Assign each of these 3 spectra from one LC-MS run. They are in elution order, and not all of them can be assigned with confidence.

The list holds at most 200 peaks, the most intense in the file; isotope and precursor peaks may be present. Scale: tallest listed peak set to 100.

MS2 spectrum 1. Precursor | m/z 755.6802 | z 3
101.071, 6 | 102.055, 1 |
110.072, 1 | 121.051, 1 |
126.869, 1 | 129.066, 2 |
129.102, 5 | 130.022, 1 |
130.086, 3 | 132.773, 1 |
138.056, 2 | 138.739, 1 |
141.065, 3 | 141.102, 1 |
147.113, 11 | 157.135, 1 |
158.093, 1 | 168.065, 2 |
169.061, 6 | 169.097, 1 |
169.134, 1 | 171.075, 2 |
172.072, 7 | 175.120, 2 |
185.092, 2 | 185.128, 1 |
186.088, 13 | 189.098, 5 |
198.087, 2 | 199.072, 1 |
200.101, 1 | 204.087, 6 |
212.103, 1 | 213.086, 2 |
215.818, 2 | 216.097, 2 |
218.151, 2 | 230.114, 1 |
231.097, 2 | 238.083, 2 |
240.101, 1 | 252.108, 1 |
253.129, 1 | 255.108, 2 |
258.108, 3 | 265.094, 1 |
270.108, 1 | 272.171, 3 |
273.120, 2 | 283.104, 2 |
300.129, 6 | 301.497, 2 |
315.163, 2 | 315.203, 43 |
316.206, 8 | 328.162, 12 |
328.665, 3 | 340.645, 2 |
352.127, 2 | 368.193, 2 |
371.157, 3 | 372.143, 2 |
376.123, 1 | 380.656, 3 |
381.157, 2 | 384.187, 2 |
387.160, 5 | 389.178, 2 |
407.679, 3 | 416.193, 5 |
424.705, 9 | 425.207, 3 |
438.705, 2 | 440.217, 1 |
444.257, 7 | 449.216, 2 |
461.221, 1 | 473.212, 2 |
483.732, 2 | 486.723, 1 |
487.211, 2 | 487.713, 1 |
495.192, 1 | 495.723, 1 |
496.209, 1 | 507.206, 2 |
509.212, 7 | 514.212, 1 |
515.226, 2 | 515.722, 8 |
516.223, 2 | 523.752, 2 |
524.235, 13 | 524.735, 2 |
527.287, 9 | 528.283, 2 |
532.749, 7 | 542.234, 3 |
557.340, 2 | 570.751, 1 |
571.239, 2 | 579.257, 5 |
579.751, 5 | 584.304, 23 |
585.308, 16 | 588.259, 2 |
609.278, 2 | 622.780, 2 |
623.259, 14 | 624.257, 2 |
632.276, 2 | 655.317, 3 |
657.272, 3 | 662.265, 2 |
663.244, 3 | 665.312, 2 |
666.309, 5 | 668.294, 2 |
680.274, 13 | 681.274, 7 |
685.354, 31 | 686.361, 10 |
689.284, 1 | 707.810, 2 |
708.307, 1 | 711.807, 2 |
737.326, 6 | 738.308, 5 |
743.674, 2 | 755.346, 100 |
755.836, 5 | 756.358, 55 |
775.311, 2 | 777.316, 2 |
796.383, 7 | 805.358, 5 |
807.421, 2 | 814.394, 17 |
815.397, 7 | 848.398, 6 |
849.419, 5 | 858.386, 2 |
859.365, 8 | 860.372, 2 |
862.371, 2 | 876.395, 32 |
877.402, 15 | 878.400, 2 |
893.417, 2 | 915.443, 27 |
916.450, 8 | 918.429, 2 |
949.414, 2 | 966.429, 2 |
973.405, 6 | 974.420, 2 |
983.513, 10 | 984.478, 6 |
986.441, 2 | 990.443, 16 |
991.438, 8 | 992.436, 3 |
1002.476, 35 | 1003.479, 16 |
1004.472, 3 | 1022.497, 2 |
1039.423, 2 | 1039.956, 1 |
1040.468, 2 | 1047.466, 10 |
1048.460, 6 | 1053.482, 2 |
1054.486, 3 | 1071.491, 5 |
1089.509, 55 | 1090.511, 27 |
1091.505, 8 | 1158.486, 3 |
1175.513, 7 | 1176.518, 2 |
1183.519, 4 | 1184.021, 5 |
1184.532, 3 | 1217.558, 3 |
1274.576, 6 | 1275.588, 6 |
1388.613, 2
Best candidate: ANGEHNGPVNGQSSTETGPDPAK picked at isotope +1 (prob. 0.99)
Explained intensity: 73% | Bonds covered: 18 of 22 | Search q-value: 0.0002
Fragment assignments: 101.071 = Q immonium, 102.055 = E immonium, 110.072 = H immonium, 129.102 = y1-H2O, 130.086 = y1-NH3, 141.102 = int. PA-CO, 147.113 = y1, 158.093 = a2, 169.061 = b2-NH3, 169.097 = int. PA, 172.072 = int. NG, 185.092 = int. PD-CO, 186.088 = b2, 198.087 = int. QS-H2O, 213.086 = int. PD, 216.097 = int. QS, 218.151 = y2, 231.097 = int. TE, 252.108 = int. HN, 255.108 = b5 2+, 270.108 = int. GPD, 273.120 = int. GQS, 300.129 = int. NGQ, 315.203 = y3, 316.206 = y3 isotope, 340.645 = b7 2+, 368.193 = int. NGPV, 371.157 = int. TGPD, 380.656 = b8-NH3 2+, 381.157 = b8-NH3 2+ isotope, 387.160 = int. NGQS, 438.705 = b9 2+, 449.216 = y9-H2O 2+, 486.723 = b10-H2O 2+, 487.211 = b10-NH3 2+, 487.713 = b10-NH3 2+ isotope, 495.723 = b10 2+, 509.212 = b5, 515.226 = b11-H2O 2+, 515.722 = b11-NH3 2+, 516.223 = b11-NH3 2+ isotope, 524.235 = b11 2+, 524.735 = b11 2+ isotope, 527.287 = y5, 579.257 = b12-H2O 2+, 579.751 = b12-NH3 2+, 584.304 = y6, 585.308 = y6 isotope, 588.259 = b12 2+, 609.278 = y12 2+, 622.780 = b13-H2O 2+, 623.259 = b6, 624.257 = b6 isotope, 662.265 = b7-H2O, 663.244 = b7-NH3, 680.274 = b7, 681.274 = b7 isotope, 685.354 = y7, 686.361 = y7 isotope, 755.346 = precursor 3+, 777.316 = b8, 796.383 = y8-H2O, 814.394 = y8, 815.397 = y8 isotope, 848.398 = a9, 858.386 = b9-H2O, 859.365 = b9-NH3, 860.372 = b9-NH3 isotope, 876.395 = b9, 877.402 = b9 isotope, 878.400 = b9 2nd isotope, 915.443 = y9, 916.450 = y9 isotope, 973.405 = b10-NH3, 984.478 = y10-H2O, 990.443 = b10, 991.438 = b10 isotope, 992.436 = b10 2nd isotope, 1002.476 = y10, 1003.479 = y10 isotope, 1039.956 = y21 2+, 1047.466 = b11, 1048.460 = b11 isotope, 1071.491 = y11-H2O, 1089.509 = y11, 1090.511 = y11 isotope, 1091.505 = y11 2nd isotope, 1158.486 = b12-NH3, 1175.513 = b12, 1176.518 = b12 isotope, 1217.558 = y12, 1274.576 = y13, 1275.588 = y13 isotope, 1388.613 = y14

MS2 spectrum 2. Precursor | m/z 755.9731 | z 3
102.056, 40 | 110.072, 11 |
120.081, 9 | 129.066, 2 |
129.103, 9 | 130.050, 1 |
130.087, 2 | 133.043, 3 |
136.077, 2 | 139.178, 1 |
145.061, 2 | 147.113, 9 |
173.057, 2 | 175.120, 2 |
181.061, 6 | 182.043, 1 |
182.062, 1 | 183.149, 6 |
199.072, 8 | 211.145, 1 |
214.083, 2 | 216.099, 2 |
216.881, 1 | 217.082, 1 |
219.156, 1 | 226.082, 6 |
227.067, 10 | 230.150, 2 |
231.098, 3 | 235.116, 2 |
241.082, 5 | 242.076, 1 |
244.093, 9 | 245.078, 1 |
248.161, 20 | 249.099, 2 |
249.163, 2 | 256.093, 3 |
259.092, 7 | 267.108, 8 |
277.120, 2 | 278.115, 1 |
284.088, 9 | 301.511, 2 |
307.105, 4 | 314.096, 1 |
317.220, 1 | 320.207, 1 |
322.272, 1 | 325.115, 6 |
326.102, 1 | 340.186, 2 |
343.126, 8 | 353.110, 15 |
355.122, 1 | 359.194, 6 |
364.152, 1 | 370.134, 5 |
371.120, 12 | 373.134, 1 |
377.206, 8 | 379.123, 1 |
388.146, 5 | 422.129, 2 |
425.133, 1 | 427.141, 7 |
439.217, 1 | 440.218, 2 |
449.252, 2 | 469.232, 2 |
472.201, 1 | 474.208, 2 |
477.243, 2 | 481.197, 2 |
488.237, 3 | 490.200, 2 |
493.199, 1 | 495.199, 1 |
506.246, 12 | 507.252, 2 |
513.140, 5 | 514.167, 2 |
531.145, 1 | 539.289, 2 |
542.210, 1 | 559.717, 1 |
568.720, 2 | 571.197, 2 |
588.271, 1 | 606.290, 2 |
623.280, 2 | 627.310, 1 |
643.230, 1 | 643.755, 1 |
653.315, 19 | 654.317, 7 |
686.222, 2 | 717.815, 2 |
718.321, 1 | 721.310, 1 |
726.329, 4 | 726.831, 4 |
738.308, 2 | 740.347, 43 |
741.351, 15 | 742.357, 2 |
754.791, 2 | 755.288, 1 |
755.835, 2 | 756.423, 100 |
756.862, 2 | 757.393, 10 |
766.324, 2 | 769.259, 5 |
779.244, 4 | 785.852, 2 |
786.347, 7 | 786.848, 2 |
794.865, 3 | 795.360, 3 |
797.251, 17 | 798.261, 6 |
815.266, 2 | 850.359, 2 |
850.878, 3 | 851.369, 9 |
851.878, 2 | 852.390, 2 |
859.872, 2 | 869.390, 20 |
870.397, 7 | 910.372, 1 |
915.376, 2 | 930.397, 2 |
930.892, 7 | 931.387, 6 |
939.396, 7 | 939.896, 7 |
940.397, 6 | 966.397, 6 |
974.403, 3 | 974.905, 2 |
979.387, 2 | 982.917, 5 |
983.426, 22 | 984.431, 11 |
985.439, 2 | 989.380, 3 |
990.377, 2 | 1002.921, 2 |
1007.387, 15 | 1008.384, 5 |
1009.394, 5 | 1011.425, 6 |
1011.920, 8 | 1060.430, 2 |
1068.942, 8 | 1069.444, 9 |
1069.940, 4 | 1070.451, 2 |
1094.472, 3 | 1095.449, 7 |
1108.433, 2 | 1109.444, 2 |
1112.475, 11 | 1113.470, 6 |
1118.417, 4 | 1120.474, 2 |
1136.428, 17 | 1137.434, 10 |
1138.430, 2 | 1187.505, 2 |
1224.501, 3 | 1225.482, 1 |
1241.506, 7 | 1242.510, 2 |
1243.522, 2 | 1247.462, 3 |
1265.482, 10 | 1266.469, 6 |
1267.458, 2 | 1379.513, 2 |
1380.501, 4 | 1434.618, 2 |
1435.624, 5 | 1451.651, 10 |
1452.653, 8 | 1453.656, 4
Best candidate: EN[Deamidated]GSC[Carbamidomethyl]EHPLEENESFEETK (prob. 0.80); or none of these (prob. 0.20)
Fragment assignments: 102.056 = a1, 110.072 = H immonium, 120.081 = F immonium, 129.103 = y1-H2O, 130.087 = y1-NH3, 133.043 = C(cam) immonium, 145.061 = int. GS, 147.113 = y1, 173.057 = int. N[Deamidated]G, 183.149 = int. PL-CO, 211.145 = int. PL, 216.099 = int. EN-CO, 217.082 = a2, 226.082 = int. EN-H2O, 227.067 = b2-H2O, 230.150 = y2-H2O, 231.098 = int. ET, 241.082 = int. EE-H2O, 244.093 = int. EN, 245.078 = b2, 248.161 = y2, 249.099 = int. EH-H2O, 249.163 = y2 isotope, 259.092 = int. EE, 267.108 = int. EH, 277.120 = int. FE, 284.088 = b3-H2O, 340.186 = int. PLE, 355.122 = int. EEN-H2O, 359.194 = y3-H2O, 364.152 = int. ESF, 371.120 = b4-H2O, 373.134 = int. EEN, 377.206 = y3, 427.141 = int. C[Carbamidomethyl]EH, 469.232 = int. PLEE, 477.243 = int. EHPL, 488.237 = y4-H2O, 506.246 = y4, 507.252 = y4 isotope, 531.145 = b5-H2O, 568.720 = b10-H2O 2+, 653.315 = y5, 654.317 = y5 isotope, 717.815 = y12-NH3 2+, 718.321 = y12-NH3 2+ isotope, 726.329 = y12 2+, 726.831 = y12 2+ isotope, 740.347 = y6, 741.351 = y6 isotope, 742.357 = y6 2nd isotope, 785.852 = y13-H2O 2+, 786.347 = y13-NH3 2+, 786.848 = y13-NH3 2+ isotope, 794.865 = y13 2+, 795.360 = y13 2+ isotope, 797.251 = b7-H2O, 798.261 = b7-H2O isotope, 815.266 = b7, 850.878 = y14-NH3 2+, 851.369 = y7-H2O, 869.390 = y7, 870.397 = y7 isotope, 930.397 = y15-H2O 2+, 930.892 = y15-NH3 2+, 931.387 = y15-NH3 2+ isotope, 939.396 = y15 2+, 939.896 = y15 2+ isotope, 940.397 = y15 2+ 2nd isotope, 966.397 = y8-NH3, 974.403 = y16-NH3 2+, 974.905 = y16-NH3 2+ isotope, 982.917 = y16 2+, 983.426 = y8, 984.431 = y8 isotope, 985.439 = y8 2nd isotope, 1002.921 = y17-NH3 2+, 1007.387 = b9-H2O, 1008.384 = b9-H2O isotope, 1009.394 = b9-H2O 2nd isotope, 1011.425 = y17 2+, 1011.920 = y17 2+ isotope, 1060.430 = y18-NH3 2+, 1068.942 = y18 2+, 1069.444 = y18 2+ isotope, 1069.940 = y18 2+ 2nd isotope, 1094.472 = y9-H2O, 1095.449 = y9-NH3, 1112.475 = y9, 1113.470 = y9 isotope, 1136.428 = b10-H2O, 1137.434 = b10-H2O isotope, 1138.430 = b10-H2O 2nd isotope, 1224.501 = y10-NH3, 1241.506 = y10, 1242.510 = y10 isotope, 1243.522 = y10 2nd isotope, 1265.482 = b11-H2O, 1266.469 = b11-NH3, 1379.513 = b12-H2O, 1380.501 = b12-NH3, 1434.618 = y12-NH3, 1451.651 = y12, 1452.653 = y12 isotope, 1453.656 = y12 2nd isotope

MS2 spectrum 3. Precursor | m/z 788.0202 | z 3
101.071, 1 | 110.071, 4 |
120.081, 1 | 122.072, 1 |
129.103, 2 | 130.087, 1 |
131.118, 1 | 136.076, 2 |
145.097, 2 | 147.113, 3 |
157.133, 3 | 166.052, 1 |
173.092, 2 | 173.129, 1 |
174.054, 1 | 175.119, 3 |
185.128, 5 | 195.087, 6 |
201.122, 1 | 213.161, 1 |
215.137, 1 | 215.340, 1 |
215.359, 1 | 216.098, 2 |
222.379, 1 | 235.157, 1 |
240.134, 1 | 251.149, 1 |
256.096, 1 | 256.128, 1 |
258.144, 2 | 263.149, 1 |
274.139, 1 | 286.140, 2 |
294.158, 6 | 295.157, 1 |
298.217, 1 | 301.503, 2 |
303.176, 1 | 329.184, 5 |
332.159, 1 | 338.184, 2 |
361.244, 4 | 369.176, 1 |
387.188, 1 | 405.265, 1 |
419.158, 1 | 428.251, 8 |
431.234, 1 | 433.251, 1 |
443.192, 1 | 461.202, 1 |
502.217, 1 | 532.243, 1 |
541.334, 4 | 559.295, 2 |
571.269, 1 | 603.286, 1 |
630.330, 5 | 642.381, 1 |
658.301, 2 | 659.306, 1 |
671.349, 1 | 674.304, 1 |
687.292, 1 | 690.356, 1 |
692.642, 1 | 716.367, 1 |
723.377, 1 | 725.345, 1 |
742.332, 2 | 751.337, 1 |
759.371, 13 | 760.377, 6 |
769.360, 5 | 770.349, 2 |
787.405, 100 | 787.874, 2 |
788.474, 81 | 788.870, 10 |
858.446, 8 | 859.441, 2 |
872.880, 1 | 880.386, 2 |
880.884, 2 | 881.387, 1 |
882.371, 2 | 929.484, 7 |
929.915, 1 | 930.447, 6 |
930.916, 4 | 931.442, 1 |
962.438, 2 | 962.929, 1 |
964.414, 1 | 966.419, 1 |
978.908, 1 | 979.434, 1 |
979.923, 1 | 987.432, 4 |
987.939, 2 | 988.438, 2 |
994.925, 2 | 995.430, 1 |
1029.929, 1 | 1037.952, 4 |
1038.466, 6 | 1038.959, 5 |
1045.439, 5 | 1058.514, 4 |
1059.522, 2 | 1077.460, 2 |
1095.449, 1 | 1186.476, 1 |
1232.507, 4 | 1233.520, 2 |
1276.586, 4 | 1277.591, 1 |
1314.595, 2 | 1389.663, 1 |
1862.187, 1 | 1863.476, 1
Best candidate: DGLTDVYNHIHMGNC[Carbamidomethyl]AENTAK picked at isotope +2 (prob. 0.90)
Explained intensity: 11% | Bonds covered: 8 of 20 | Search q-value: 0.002 | From protein: acetyl-CoA C-acetyltransferase (ACAT1, A0A8V0XE68) | Location: 176-196 | Taxon: Gallus gallus
Fragment assignments: 110.071 = H immonium, 129.103 = y1-H2O, 130.087 = y1-NH3, 136.076 = Y immonium, 147.113 = y1, 201.122 = y2-NH3, 258.144 = a3, 286.140 = b3, 369.176 = b4-H2O, 387.188 = b4, 502.217 = b5, 880.386 = y15 2+, 880.884 = y15 2+ isotope, 881.387 = y15 2+ 2nd isotope, 929.915 = y16 2+, 964.414 = y9, 978.908 = y17-NH3 2+, 987.432 = y17 2+, 987.939 = y17 2+ isotope, 988.438 = y17 2+ 2nd isotope, 1037.952 = y18 2+, 1077.460 = y10-H2O, 1095.449 = y10, 1232.507 = y11, 1233.520 = y11 isotope

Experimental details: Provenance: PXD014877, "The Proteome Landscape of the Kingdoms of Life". Sample conditions: organism: Gallus gallus; fraction: high-pH fraction 7. Proteolysis was carried out with trypsin. The instrument in this experiment was Q Exactive; ions were fragmented by HCD.